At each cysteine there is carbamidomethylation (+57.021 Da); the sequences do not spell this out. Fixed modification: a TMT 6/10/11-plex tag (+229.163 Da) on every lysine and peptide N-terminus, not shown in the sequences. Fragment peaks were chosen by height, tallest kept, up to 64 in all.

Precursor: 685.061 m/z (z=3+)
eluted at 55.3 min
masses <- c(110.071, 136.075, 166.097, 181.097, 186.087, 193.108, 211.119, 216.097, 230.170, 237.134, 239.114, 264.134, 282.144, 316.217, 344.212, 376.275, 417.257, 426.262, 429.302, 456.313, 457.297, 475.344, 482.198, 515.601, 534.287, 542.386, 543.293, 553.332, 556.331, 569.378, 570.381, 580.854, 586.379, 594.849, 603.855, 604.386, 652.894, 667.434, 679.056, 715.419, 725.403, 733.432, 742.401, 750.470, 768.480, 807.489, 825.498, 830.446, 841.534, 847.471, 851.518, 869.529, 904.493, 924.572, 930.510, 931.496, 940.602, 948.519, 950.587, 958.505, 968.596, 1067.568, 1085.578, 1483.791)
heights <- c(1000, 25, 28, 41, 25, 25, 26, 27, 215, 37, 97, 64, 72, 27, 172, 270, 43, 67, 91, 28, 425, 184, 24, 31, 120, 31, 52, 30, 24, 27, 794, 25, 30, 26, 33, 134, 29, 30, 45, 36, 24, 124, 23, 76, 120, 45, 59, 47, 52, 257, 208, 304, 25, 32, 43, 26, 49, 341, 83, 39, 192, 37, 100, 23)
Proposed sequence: NILPTTVHTNEEVK
ID confidence: 99%
PTMs: only the fixed ones; Molecular formula: C85[13C]8H155N21[15N]2O28; Theoretical neutral mass: 2052.1621 Da; Share of listed intensity explained: 89%; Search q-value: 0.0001; Species: Drosophila melanogaster; Order not shown by the fragments: none
What each peak is: 376.275: y1; 475.344: y2; 604.386: y3; 733.432: y4; 847.471: y5; 948.519: y6; 1085.578: y7; 543.293: y7++; 1483.791: y11; 742.401: y11++; 344.212: b1; 457.297: b2; 570.381: b3; 667.434: b4; 768.480: b5; 869.529: b6; 968.596: b7; 553.332: b8++; 603.855: b9++; 725.403: b11++; 586.379: y3-H2O; 715.419: y4-H2O; 830.446: y5-NH3; 930.510: y6-H2O; 931.496: y6-NH3; 1067.568: y7-H2O; 534.287: y7-H2O++; 750.470: b5-H2O; 851.518: b6-H2O; 950.587: b7-H2O; 594.849: b9-H2O++; 316.217: a1; 429.302: a2; 542.386: a3; 841.534: a6; 940.602: a7; 679.056: prec-H2O+++; 211.119: int HT-CO; 216.097: int TN; 237.134: int VH; 239.114: int HT; 482.198: int HTNE; 110.071: imm. H; 230.170: cleaved tag

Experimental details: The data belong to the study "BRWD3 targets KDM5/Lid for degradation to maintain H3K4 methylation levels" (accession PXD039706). The sample was taken from Drosophila melanogaster. The sample: material: embryos; time: 18-24 h after egg laying; extract: anti-HA immunoprecipitation; mixed conditions: BRWD3-HA IP and Oregon-R control IP, 3 replicates each. The digestion used trypsin. The instrument in this experiment was Orbitrap Fusion; ions were fragmented by HCD.